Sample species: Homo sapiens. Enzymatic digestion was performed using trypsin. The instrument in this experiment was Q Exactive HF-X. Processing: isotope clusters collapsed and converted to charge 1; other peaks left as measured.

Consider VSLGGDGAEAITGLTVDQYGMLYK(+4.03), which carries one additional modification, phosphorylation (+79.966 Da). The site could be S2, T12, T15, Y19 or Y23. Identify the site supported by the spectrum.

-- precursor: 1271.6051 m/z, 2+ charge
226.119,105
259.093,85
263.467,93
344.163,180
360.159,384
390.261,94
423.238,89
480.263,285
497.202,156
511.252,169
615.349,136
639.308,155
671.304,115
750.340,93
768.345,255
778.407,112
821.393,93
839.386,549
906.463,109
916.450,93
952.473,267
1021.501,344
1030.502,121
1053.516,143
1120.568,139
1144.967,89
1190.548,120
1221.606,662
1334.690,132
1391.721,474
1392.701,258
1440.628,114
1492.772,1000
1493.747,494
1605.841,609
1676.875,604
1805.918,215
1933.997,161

The residue carrying it is S2: VS(+79.97)LGGDGAEAITGLTVDQYGMLYK(+4.03). With the modification on S2 there is a fit to y13 at 1492.772, y14 at 1605.841 and y15 at 1676.875; with it on T12 there is not. The site that agrees with y10 at 1221.606, y13 at 1492.772 and y14 at 1605.841 is S2 and not T15. Ion(s) y10 at 1221.606, y13 at 1492.772 and y14 at 1605.841: match for S2, no match for Y19.

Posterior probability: 99%
Peak annotations:
| m/z | ion |
|---|---|
| 511.252 | b6-98 |
| 615.349 | y5 |
| 639.308 | b8-98 |
| 768.345 | b9-98 |
| 778.407 | y6 |
| 839.386 | b10-98 |
| 906.463 | y7 |
| 952.473 | b11-98 |
| 1021.501 | y8 |
| 1053.516 | y20^2 |
| 1120.568 | y9 |
| 1221.606 | y10 |
| 1334.690 | y11 |
| 1391.721 | y12 |
| 1492.772 | y13 |
| 1605.841 | y14 |
| 1676.875 | y15 |
| 1805.918 | y16 |
| 1933.997 | y18 |